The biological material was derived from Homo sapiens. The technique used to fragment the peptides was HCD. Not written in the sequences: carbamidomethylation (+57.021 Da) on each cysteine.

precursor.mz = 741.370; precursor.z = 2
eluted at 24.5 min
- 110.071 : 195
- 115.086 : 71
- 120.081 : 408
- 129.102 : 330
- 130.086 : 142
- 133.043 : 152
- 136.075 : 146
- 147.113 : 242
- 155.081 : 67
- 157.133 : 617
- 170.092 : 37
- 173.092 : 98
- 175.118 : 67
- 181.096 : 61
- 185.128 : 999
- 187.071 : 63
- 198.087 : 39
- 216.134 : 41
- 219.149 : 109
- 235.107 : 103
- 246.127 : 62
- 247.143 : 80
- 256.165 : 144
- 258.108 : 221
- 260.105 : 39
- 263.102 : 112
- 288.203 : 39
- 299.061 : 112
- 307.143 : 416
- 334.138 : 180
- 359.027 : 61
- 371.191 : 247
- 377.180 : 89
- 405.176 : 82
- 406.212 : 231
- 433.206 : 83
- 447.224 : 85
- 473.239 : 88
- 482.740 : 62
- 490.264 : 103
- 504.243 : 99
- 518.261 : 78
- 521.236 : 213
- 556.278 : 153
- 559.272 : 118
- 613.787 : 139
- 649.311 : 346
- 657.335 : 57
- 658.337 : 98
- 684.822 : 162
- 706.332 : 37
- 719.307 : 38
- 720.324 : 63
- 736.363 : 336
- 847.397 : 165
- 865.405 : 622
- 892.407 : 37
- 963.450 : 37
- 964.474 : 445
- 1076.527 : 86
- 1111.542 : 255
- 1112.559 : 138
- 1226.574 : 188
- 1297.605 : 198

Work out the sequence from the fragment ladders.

Since the precursor at m/z 741.370 has charge 2+, its neutral mass is 1480.725 Da.

Here is the y series, read from the C-terminus and starting from water plus a proton (19.018):
y1 147.113: +128.095 = K
y2 307.143: +160.030 = C(+57.02)
y3 406.212: +99.069 = V
y4 521.236: +115.024 = D
y6 736.363: +215.127 = maybe K + S; order not shown
y7 865.405: +129.042 = E
y8 964.474: +99.069 = V
y9 1111.542: +147.068 = F
y10 1226.574: +115.032 = D
y11 1297.605: +71.031 = A
From the final y ion to the whole peptide (MH+): 184.13 = maybe A + L/I; order not shown

b series (read from the N-terminus; start 1.007, a proton):
b2 185.128: +184.121 = maybe A + L/I; order not shown
b3 256.165: +71.037 = A
b4 371.191: +115.026 = D
b5 518.261: +147.070 = F
b? 1076.527: +558.266 = a stretch of undetermined residues
Taking water and the last b ion from MH+ leaves 387.20 = a stretch of undetermined residues

Combined: [gap 184.121]ADFVE[gap 215.127]DVCK. These steps give only the mass of each gap.

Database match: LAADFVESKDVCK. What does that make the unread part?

184.121: LA, 184.121 by calculation
215.127: SK, 215.127 by calculation
Peptide mass: 1480.723 Da (calculated).

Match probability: 99%
Peak assignments:
b2: 185.128
y7: 865.405
a2: 157.133
y8: 964.474
y2: 307.143
immonium F: 120.081
y11(2+): 649.311
y6: 736.363
y1-18: 129.102
y9: 1111.542
b4: 371.191
y1: 147.113
y3: 406.212
internal AAD: 258.108
y4: 521.236
y11: 1297.605
y10: 1226.574
internal ADF: 334.138
y7-18: 847.397
y12(2+): 684.822
y9(2+): 556.278
immonium C(cam): 133.043
b3: 256.165
y1-17: 130.086
y10(2+): 613.787
internal DF: 263.102
internal FV-28: 219.149
internal DF-28: 235.107
a5: 490.264
b10: 1076.527
y7(2+): 433.206
internal AADF: 405.176
internal FV: 247.143
b5: 518.261
internal AD: 187.071
y8(2+): 482.740
internal SK: 216.134
internal VC: 260.105